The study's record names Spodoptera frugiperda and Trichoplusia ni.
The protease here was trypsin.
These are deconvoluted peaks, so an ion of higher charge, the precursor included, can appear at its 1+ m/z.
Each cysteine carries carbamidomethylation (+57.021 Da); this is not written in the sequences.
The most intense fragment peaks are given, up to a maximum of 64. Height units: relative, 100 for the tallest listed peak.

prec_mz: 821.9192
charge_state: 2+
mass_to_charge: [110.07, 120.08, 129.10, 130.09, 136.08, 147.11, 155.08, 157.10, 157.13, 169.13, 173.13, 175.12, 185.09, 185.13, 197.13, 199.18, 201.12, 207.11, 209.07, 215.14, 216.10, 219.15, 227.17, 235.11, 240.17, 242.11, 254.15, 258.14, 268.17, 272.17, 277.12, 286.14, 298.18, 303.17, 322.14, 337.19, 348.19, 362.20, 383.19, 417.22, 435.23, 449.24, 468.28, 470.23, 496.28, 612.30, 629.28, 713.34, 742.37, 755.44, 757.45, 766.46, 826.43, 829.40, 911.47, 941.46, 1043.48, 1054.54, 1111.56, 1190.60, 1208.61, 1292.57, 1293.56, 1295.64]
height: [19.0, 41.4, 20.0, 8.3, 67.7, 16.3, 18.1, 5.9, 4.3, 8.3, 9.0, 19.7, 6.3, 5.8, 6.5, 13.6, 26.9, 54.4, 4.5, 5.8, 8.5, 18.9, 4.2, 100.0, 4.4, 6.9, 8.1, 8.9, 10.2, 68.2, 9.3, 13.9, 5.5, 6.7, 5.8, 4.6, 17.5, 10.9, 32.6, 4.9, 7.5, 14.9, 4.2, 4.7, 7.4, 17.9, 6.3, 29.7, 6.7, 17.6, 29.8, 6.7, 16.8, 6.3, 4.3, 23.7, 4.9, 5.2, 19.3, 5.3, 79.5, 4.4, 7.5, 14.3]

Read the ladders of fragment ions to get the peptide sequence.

The precursor is at m/z 821.9192, its charge is 2+, and its neutral mass is 1641.824 Da.

The y ions, taken from the C-terminus, build up from water plus a proton (19.018):
y1 147.11: +128.09 = K
y3 362.20: +215.09 = a gap, perhaps N + T, or Q + S
y4 449.24: +87.04 = S
y5 612.30: +163.06 = Y
y6 713.34: +101.04 = T
y7 826.43: +113.09 = L/I
y8 941.46: +115.03 = D
y9 1054.54: +113.08 = L/I
y10 1111.56: +57.02 = G
y11 1208.61: +97.05 = P
y12 1295.64: +87.03 = S
From the last y ion to the intact peptide (MH+): 347.19 = unidentified residues

Reading from the N-terminal end, the b series starts at a proton (1.007):
b2 235.11: +234.10 = a gap, perhaps A + Y, or F + S, or H + P
b3 348.19: +113.08 = L/I
b4 435.23: +87.04 = S

Together the steps give <gap 234.10>LSPGLDLTYS<gap 215.09>K, with each open stretch written as its mass. L = Leu or Ile.

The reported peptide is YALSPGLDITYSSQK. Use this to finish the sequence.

234.10 = YA (calculated 234.100)
215.09 = SQ (calculated 215.091)
Calculated mass 1641.825 Da; observed 1641.824 Da.

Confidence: 99%
Explained peaks:
y1: 147.11
y3: 362.20
y4: 449.24
y5: 612.30
y6: 713.34
y7: 826.43
y8: 941.46
y9: 1054.54
y10: 1111.56
y11: 1208.61
y12: 1295.64
b2: 235.11
b3: 348.19
b4: 435.23
y1-H2O: 129.10
y1-NH3: 130.09
y2-NH3: 258.14
y11-H2O: 1190.60
b4-H2O: 417.22
a2: 207.11
int PG: 155.08
int SP-CO: 157.10
int AL-CO: 157.13
int LS-CO: 173.13
int SP: 185.09
int AL: 185.13
int IT-H2O: 197.13
int LS: 201.12
int IT: 215.14
int SQ: 216.10
int SPG: 242.11
int PGL: 268.17
int GLD: 286.14
int LSP: 298.18
int PGLD: 383.19
int PGLDI: 496.28
immonium Y: 136.08